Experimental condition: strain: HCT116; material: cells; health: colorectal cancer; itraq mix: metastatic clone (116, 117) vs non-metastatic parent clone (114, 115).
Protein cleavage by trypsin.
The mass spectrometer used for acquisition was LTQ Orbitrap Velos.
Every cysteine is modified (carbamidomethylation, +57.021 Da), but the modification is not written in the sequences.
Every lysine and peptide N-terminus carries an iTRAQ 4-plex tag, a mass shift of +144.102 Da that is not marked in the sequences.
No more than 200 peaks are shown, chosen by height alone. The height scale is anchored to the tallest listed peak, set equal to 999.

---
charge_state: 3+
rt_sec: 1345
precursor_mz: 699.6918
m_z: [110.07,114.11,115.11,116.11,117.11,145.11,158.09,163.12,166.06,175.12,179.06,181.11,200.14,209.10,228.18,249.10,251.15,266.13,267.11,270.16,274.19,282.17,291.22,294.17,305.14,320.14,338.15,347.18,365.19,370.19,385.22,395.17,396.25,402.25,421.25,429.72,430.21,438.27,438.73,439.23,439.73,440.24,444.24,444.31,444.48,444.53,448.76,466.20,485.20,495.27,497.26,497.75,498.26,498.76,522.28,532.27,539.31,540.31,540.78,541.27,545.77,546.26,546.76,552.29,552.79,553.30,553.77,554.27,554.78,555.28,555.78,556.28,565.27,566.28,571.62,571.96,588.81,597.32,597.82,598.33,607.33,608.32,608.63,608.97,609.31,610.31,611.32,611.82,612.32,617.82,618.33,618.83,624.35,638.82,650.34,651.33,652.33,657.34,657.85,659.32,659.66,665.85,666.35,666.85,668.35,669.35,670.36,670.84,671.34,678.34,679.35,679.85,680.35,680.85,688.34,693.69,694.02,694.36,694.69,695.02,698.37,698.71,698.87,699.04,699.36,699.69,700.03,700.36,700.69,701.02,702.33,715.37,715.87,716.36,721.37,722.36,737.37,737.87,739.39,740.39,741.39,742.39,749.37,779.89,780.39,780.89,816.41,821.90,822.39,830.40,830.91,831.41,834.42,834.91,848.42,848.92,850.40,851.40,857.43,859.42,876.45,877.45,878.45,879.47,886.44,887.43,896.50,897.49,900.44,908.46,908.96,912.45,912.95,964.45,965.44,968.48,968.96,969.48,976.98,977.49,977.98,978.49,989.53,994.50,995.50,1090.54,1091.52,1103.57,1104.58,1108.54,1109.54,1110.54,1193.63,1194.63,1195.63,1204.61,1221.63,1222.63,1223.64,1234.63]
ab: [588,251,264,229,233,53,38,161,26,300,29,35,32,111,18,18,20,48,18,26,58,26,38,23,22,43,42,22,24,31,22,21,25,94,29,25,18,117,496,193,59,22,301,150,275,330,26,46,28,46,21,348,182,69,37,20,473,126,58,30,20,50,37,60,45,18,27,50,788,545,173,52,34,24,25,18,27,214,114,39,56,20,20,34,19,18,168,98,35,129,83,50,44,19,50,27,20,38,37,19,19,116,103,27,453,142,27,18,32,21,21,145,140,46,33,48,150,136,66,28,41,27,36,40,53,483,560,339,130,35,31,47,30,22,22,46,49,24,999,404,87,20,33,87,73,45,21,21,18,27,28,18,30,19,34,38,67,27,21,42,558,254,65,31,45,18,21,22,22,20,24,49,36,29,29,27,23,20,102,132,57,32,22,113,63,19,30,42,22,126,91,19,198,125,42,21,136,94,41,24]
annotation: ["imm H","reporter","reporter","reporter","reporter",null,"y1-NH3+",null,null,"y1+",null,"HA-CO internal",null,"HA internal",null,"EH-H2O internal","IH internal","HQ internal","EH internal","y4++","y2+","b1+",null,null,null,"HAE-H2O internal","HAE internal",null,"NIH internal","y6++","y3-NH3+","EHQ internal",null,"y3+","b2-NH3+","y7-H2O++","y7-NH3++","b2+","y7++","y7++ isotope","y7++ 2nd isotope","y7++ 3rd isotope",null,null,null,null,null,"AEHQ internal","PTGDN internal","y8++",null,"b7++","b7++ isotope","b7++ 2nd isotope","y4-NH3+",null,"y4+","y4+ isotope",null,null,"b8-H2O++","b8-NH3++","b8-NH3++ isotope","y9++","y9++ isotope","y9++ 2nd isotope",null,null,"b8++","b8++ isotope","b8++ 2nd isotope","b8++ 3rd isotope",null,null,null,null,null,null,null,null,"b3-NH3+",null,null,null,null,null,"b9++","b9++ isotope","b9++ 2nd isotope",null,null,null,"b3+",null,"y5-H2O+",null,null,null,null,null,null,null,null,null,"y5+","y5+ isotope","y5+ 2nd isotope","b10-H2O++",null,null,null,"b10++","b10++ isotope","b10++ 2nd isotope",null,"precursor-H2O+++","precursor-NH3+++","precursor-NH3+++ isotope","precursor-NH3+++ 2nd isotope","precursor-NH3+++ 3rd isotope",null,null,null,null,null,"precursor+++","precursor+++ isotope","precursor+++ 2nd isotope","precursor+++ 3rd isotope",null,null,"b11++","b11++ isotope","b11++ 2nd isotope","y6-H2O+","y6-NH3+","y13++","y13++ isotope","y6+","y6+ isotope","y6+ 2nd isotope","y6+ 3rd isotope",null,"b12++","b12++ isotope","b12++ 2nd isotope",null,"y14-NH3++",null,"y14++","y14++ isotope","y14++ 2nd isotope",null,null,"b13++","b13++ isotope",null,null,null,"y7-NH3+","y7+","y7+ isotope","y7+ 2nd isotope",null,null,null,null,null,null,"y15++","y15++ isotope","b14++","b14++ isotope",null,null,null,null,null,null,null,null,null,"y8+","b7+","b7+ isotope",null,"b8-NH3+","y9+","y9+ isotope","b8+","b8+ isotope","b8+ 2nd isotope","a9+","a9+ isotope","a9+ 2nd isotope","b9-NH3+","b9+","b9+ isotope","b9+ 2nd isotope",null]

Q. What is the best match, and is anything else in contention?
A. HRWPTGDNIHAEHQVR (confidence 0.99)